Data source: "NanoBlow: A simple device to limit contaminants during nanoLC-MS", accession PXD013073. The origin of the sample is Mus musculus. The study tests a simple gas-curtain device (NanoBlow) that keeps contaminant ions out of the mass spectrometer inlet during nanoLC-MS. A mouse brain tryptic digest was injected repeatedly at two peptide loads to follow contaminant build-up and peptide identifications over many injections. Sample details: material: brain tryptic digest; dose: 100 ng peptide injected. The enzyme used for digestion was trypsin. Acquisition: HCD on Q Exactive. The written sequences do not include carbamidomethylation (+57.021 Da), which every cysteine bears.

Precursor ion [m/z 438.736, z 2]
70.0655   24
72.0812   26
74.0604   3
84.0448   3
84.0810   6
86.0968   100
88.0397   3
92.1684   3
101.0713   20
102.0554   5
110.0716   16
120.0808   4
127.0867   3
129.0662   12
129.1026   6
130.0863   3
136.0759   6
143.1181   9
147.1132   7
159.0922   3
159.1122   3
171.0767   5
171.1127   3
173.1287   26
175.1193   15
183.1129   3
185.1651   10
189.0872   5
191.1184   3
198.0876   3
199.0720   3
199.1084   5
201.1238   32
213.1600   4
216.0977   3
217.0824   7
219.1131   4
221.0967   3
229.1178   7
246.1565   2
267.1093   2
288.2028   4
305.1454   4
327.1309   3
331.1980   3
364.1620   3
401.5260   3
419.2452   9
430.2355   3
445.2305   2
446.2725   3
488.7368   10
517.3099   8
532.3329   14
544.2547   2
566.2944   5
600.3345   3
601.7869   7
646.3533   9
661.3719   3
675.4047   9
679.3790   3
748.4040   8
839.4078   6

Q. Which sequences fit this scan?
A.
1. GASEIMLR - almost certain, 99%

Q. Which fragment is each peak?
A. y1 +R = 175.12 | y2 +L = 288.20 | y3 +M = 419.25 | y4 +I = 532.33 | y5 +E = 661.37 | y6 +S = 748.40 | b2 +GA = 129.07 | b3 +S = 216.10 | b3-H2O = 198.09 | b4-H2O = 327.13 | a2 = 101.07 | Imm-E-H2O = 84.04 | Imm-L/I = 86.10 | Imm-E = 102.06

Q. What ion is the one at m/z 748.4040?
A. At m/z 748.4040: y6, corresponding to the last 6 residues (SEIMLR), charge 1+.

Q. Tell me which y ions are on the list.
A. y1, y2, y3, y4, y5 and y6.